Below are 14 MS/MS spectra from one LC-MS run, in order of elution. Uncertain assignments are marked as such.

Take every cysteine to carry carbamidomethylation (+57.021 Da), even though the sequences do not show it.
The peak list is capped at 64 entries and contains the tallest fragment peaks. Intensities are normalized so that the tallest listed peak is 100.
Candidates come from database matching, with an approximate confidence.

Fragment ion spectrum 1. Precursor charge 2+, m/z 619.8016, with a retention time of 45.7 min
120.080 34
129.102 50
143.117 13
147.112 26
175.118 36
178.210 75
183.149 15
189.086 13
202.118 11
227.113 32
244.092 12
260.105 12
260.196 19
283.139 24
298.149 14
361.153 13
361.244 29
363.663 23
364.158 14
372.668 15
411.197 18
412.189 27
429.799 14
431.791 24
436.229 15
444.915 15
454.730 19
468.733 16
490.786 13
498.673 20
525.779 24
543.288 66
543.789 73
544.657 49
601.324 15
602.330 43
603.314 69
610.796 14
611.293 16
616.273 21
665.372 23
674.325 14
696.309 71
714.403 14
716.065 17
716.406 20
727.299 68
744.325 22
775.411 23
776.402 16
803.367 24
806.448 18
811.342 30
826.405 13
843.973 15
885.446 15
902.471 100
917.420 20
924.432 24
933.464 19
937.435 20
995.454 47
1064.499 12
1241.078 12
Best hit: SRALDMENFR 99%
Measured neutral mass: 1237.589 Da
Assignments:
Imm-F	120.080
y(1)	175.118
b(2)-NH3	227.113
b(3)-NH3	298.149
y(3)	436.229
b(5)	543.288
prec-H2O²⁺	610.796
prec-NH3²⁺	611.293
b(6)	674.325
y(5)	696.309
b(7)	803.367
y(6)	811.342
b(8)	917.420
y(7)	924.432
y(8)	995.454
b(9)	1064.499

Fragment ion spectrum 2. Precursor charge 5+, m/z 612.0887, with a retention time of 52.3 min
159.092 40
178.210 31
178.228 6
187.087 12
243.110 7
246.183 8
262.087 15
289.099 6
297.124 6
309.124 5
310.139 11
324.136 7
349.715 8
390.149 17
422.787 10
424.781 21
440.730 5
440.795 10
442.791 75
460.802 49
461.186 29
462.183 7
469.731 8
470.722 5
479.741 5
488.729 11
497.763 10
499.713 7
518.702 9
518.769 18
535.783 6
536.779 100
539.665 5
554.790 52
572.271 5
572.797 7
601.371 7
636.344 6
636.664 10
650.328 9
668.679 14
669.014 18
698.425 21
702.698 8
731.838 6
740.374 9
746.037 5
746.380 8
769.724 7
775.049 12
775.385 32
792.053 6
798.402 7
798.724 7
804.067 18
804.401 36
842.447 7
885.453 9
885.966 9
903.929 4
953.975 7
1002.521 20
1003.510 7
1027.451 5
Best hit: TCQAWSSMTPHSHSRTPENYPNAGLVK 90%
Measured neutral mass: 3055.407 Da
Assignments:
Imm-W	159.092
int NAG	243.110
y(2)	246.183
b(2)	262.087
y(7)²⁺	349.715
b(3)	390.149
b(4)	461.186
y(6)	601.371
y(18)³⁺	668.679
y(18)³⁺ isotope	669.014
y(7)	698.425
y(20)³⁺	746.037
y(21)³⁺	775.049
y(22)³⁺	804.067
y(22)³⁺ isotope	804.401
y(16)²⁺	885.453
y(17)²⁺	953.975
y(18)²⁺	1002.521

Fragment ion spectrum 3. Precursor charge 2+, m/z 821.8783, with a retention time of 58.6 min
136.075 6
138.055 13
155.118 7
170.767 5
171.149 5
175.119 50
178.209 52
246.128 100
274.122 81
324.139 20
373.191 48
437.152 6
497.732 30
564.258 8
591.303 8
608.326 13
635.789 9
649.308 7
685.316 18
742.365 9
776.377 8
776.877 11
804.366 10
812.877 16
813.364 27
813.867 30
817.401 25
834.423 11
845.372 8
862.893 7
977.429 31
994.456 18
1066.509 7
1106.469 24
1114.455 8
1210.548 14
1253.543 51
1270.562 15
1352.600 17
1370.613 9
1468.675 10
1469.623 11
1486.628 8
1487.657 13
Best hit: CLVFECPENYRR 99%
Measured neutral mass: 1641.742 Da
Assignments:
Imm-Y	136.075
y(1)	175.119
a(2)	246.128
b(2)	274.122
b(3)	373.191
int FEC	437.152
y(7)²⁺	497.732
y(4)-NH3	591.303
y(4)	608.326
y(9)²⁺	635.789
b(5)	649.308
y(10)²⁺	685.316
prec-H2O²⁺	812.877
prec-NH3²⁺	813.364
prec-NH3²⁺ isotope	813.867
y(6)-NH3	817.401
y(6)	834.423
y(7)-NH3	977.429
y(7)	994.456
y(8)-NH3	1106.469
y(9)-NH3	1253.543
y(9)	1270.562
y(10)-NH3	1352.600

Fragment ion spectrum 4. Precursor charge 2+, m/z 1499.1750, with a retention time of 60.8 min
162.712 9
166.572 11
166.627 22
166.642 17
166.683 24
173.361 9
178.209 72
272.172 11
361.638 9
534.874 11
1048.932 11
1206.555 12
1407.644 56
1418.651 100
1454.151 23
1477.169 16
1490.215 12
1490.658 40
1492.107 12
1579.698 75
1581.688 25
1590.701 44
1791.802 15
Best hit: AGLEKNYCRNPDGDVGGPWCYTTNPR 60%
Measured neutral mass: 2996.335 Da
Assignments:
y(2)	272.172
y(12)	1407.644
b(12)	1418.651
prec-NH3²⁺	1490.658
y(14)	1579.698
b(14)	1590.701

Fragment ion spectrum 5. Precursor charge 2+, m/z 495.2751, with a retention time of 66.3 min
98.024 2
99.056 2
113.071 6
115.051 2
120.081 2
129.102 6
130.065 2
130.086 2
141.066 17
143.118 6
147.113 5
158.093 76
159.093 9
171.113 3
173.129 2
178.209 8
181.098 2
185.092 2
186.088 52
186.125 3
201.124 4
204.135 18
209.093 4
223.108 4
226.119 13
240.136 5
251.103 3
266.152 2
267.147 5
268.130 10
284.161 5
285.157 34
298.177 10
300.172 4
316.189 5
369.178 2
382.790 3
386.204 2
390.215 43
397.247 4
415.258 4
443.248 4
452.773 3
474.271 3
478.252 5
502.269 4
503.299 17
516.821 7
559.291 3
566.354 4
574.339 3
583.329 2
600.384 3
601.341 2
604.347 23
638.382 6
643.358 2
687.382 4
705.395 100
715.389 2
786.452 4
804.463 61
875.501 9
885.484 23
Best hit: NAVTTLWGK 99%
Measured neutral mass: 988.536 Da
Assignments:
y(1)-H2O	129.102
y(1)-NH3	130.086
int AV-CO	143.118
y(1)	147.113
a(2)	158.093
Imm-W	159.093
int AV	171.113
int VT-CO	173.129
b(2)	186.088
y(2)-H2O	186.125
int VT	201.124
y(2)	204.135
b(3)-H2O	267.147
b(3)-NH3	268.130
b(3)	285.157
int TTL-H2O	298.177
int LW	300.172
int TTL	316.189
b(4)-NH3	369.178
b(4)	386.204
y(3)	390.215
int VTTL	415.258
int TTLW	502.269
y(4)	503.299
y(5)	604.347
y(6)-H2O	687.382
y(6)	705.395
y(7)-H2O	786.452
y(7)	804.463
y(8)	875.501

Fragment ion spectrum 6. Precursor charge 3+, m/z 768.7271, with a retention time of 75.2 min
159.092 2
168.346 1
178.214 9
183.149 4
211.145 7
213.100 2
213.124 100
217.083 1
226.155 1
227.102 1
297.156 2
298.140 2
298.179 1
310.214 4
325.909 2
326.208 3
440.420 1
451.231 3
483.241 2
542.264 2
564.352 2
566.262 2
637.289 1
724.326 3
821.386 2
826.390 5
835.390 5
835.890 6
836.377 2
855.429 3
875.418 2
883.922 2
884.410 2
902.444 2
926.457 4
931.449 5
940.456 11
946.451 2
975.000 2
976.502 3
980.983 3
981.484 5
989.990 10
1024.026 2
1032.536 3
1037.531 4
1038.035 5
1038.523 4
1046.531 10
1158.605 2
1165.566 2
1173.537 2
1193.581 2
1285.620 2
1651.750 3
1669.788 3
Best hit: EKARTAECPGPAQDASPLVLPP 90%
Measured neutral mass: 2303.159 Da
Assignments:
int PL-CO	183.149
int PL	211.145
y(2)	213.124
int PAQ	297.156
int SPL	298.179
int PLV	310.214
y(3)	326.208
int PGPAQ	451.231
int PGPAQD	566.262
b(16)-H2O²⁺	826.390
b(16)²⁺	835.390
b(16)²⁺ isotope	835.890
b(17)-NH3²⁺	875.418
b(17)²⁺	883.922
b(18)-H2O²⁺	931.449
b(18)²⁺	940.456
b(8)	946.451
b(19)-H2O²⁺	980.983
b(19)-NH3²⁺	981.484
b(19)²⁺	989.990
y(20)²⁺	1024.026
b(20)-H2O²⁺	1037.531
b(20)-NH3²⁺	1038.035
b(20)²⁺	1046.531
b(16)-H2O	1651.750
b(16)	1669.788

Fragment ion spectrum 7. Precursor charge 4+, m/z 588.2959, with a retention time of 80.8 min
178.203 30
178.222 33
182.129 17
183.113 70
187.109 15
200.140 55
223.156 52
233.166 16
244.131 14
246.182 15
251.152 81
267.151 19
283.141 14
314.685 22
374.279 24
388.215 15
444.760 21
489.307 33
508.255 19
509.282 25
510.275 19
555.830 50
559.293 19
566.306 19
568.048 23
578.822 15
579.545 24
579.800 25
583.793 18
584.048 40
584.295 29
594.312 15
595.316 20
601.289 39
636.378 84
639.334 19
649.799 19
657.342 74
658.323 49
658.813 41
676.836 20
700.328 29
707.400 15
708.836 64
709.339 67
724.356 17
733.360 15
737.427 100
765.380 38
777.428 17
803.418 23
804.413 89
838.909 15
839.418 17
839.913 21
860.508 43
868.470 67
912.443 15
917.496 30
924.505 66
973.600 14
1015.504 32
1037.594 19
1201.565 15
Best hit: QVGNKFFLTNGEM[+15.9949]MTFDKVK 95%
Measured neutral mass: 2349.154 Da
Assignments:
a(2)	200.140
int DK	244.131
y(2)	246.182
b(3)-H2O	267.151
y(3)	374.279
y(4)	489.307
y(8)²⁺	508.255
b(5)-H2O	509.282
b(5)-NH3	510.275
b(10)-H2O²⁺	566.306
prec-H2O⁴⁺	583.793
prec-NH3⁴⁺	584.048
prec-NH3⁴⁺ isotope	584.295
b(11)-NH3²⁺	595.316
y(10)²⁺	601.289
y(5)	636.378
y(11)-NH3²⁺	649.799
b(6)-NH3	657.342
y(12)-CH4SO²⁺	676.836
y(12)-NH3²⁺	700.328
y(12)²⁺	708.836
y(12)²⁺ isotope	709.339
y(6)	737.427
y(13)²⁺	765.380
b(7)-H2O	803.418
b(7)-NH3	804.413
y(14)²⁺	838.909
y(14)²⁺ isotope	839.418
y(14)²⁺ 2nd isotope	839.913
y(7)	868.470
y(15)²⁺	912.443
b(8)-NH3	917.496
y(8)	1015.504
y(10)	1201.565

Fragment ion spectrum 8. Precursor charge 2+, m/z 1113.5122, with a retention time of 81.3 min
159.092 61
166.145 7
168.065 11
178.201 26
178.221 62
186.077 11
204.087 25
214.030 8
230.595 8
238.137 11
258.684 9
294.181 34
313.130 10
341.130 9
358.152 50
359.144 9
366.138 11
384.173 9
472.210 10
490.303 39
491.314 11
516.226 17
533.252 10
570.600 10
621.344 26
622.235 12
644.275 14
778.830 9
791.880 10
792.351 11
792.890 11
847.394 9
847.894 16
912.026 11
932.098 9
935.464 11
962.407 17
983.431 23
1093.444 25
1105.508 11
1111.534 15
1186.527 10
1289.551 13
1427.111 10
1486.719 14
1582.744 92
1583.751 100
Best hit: NGWSAQPTCIKSCDMPVFK 90%
Measured neutral mass: 2225.010 Da
Assignments:
Imm-W	159.092
y(2)	294.181
b(3)-NH3	341.130
b(3)	358.152
y(4)	490.303
b(5)	516.226
y(5)	621.344
b(6)	644.275
y(13)²⁺	791.880
y(14)-NH3²⁺	847.394
y(14)-NH3²⁺ isotope	847.894
y(8)	983.431
y(9)	1111.534
y(13)	1582.744
y(13) isotope	1583.751

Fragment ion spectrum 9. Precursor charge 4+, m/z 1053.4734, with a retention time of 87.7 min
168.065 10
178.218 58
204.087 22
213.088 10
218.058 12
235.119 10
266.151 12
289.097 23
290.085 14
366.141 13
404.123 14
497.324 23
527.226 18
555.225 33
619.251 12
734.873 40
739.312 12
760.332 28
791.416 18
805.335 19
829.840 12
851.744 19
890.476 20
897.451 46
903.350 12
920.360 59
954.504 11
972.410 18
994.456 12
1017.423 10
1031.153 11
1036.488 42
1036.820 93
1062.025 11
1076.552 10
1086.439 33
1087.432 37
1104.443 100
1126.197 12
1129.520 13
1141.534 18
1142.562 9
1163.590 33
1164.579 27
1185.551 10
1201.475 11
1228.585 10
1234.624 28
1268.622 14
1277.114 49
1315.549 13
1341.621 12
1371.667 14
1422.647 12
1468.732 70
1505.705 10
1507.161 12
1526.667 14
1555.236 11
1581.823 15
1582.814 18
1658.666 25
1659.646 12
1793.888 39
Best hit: CGADSKWDPSPPACEPSSCTNLPDIPHASWETYPRPK 99%
Measured neutral mass: 4209.864 Da
Assignments:
int DP	213.088
b(2)	218.058
int PH	235.119
int PPA	266.151
b(3)	289.097
b(4)	404.123
y(4)	497.324
int PPACE	555.225
b(6)	619.251
y(12)²⁺	734.873
y(13)²⁺	791.416
b(7)	805.335
b(15)²⁺	829.840
y(22)³⁺	851.744
y(7)	890.476
y(15)²⁺	897.451
b(8)	920.360
b(9)	1017.423
y(27)³⁺	1036.488
y(27)³⁺ isotope	1036.820
y(8)	1076.552
b(10)-H2O	1086.439
b(10)-NH3	1087.432
b(10)	1104.443
y(19)²⁺	1141.534
y(9)	1163.590
b(11)	1201.475
y(21)²⁺	1228.585
y(10)	1234.624
y(22)-NH3²⁺	1268.622
y(22)²⁺	1277.114
b(24)²⁺	1315.549
y(23)²⁺	1341.621
y(11)	1371.667
y(12)	1468.732
y(26)²⁺	1505.705
y(13)	1581.823
y(13) isotope	1582.814
b(15)	1658.666
y(15)	1793.888

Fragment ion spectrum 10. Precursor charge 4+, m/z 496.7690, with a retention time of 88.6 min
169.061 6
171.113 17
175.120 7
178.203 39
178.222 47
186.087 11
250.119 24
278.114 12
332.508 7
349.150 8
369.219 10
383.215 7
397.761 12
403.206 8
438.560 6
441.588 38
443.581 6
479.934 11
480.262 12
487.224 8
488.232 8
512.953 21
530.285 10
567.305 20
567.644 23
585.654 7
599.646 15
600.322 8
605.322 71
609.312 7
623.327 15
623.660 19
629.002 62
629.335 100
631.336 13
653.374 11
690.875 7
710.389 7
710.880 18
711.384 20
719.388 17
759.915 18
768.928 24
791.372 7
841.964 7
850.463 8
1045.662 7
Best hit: VANYVDWINDRIRPPR 99%
Measured neutral mass: 1983.047 Da
Assignments:
b(2)	171.113
y(1)	175.120
int AN	186.087
int NY-CO	250.119
int NY	278.114
int ANY	349.150
y(6)²⁺	397.761
y(10)³⁺	441.588
y(11)³⁺	479.934
y(12)³⁺	512.953
y(13)³⁺	567.305
y(13)³⁺ isotope	567.644
y(14)³⁺	605.322
y(15)³⁺	629.002
y(15)³⁺ isotope	629.335
y(11)-H2O²⁺	710.389
y(11)-NH3²⁺	710.880
y(11)-NH3²⁺ isotope	711.384
y(11)²⁺	719.388
y(12)-H2O²⁺	759.915
y(12)²⁺	768.928
y(13)²⁺	850.463

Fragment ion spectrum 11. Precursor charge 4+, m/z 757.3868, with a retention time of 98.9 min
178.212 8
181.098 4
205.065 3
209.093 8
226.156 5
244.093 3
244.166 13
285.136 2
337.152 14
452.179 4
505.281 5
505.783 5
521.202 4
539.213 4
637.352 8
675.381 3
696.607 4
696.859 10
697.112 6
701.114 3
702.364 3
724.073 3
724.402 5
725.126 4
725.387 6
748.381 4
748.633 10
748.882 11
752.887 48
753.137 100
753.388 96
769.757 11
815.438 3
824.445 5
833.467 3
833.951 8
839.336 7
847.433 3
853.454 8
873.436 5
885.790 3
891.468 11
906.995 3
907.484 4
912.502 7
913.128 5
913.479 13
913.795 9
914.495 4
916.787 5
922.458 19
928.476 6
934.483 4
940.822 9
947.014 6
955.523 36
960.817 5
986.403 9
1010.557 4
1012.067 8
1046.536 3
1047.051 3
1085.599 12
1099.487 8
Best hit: EPQDSYHFLPFSLPHRRPHFFFPK 90%
Measured neutral mass: 3025.518 Da
Assignments:
b(2)-H2O	209.093
y(2)-H2O	226.156
int QD	244.093
y(2)	244.166
int HF	285.136
b(3)-H2O	337.152
b(4)-H2O	452.179
int FLPF	505.281
b(5)-H2O	539.213
y(15)³⁺	637.352
y(17)³⁺	724.073
y(17)³⁺ isotope	724.402
y(23)⁴⁺	725.126
prec-H2O⁴⁺	752.887
prec-NH3⁴⁺	753.137
prec-NH3⁴⁺ isotope	753.388
y(18)³⁺	769.757
y(13)-H2O²⁺	824.445
y(13)²⁺	833.467
b(7)-H2O	839.336
y(21)³⁺	891.468
y(14)²⁺	906.995
b(22)³⁺	928.476
y(15)-NH3²⁺	947.014
y(15)²⁺	955.523
b(23)³⁺	960.817
b(8)-H2O	986.403
y(16)²⁺	1012.067
y(17)²⁺	1085.599
b(9)-H2O	1099.487

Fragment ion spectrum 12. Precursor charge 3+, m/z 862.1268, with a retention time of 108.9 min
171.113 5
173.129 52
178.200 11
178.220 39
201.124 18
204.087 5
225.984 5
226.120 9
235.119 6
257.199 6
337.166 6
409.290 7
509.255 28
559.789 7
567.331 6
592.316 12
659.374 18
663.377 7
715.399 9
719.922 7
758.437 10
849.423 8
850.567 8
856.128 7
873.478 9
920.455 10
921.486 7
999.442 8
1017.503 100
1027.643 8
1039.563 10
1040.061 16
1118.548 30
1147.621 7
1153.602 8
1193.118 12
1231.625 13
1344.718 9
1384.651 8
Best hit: SISTSLEHKVSALLTPAEQTGTWK 90%
Measured neutral mass: 2583.359 Da
Assignments:
a(2)	173.129
b(2)	201.124
y(9)²⁺	509.255
y(5)	592.316
y(7)	849.423
prec-H2O³⁺	856.128
y(8)	920.455
y(9)	1017.503
y(10)	1118.548
y(11)	1231.625
y(12)	1344.718

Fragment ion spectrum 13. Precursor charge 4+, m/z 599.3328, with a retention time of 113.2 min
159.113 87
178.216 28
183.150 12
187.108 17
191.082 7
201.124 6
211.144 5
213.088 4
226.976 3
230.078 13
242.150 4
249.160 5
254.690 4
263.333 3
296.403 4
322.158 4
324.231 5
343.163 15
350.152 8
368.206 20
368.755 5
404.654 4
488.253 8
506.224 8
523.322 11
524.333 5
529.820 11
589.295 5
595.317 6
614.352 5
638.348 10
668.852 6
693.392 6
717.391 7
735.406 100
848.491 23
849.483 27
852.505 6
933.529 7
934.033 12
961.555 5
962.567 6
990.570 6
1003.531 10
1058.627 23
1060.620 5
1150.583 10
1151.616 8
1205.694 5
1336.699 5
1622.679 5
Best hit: SVNDLYIQKQFPILPDFKTK 90%
Measured neutral mass: 2393.302 Da
Assignments:
a(2)	159.113
int PI-CO	183.150
b(2)	187.108
int PI	211.144
int PD	213.088
int ND	230.078
int IQ	242.150
int PIL	324.231
int NDL	343.163
y(6)²⁺	368.206
int PDFK	488.253
int NDLY	506.224
y(4)	523.322
y(9)²⁺	529.820
int PDFKT	589.295
b(10)²⁺	595.317
y(5)	638.348
b(11)²⁺	668.852
y(6)-H2O	717.391
y(6)	735.406
y(7)	848.491
y(15)²⁺	933.529
y(15)²⁺ isotope	934.033
y(8)	961.555
y(8) isotope	962.567
y(9)	1058.627
y(10)	1205.694
b(11)	1336.699

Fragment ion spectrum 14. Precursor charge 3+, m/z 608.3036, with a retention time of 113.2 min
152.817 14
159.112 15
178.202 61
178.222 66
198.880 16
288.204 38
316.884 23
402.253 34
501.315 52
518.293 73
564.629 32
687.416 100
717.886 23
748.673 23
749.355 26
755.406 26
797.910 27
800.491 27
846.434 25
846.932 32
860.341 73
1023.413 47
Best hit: RMPCAEDYLSVVLNR 90%
Measured neutral mass: 1821.889 Da
Assignments:
y(3)	402.253
y(4)	501.315
y(6)	687.416
y(7)	800.491
b(7)	860.341
b(8)	1023.413

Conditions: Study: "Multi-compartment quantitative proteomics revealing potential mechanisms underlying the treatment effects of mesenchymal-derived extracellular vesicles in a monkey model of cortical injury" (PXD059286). The origin of the sample is Macaca mulatta. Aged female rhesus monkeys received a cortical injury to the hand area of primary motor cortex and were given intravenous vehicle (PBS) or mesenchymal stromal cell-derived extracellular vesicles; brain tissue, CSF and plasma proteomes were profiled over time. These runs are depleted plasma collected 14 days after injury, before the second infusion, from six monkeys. Sample details: material: depleted plasma; health: cortical injury of primary motor cortex; time: 14 days after injury (before second infusion). The sample was digested using trypsin. Measured on Orbitrap Fusion Lumos (HCD).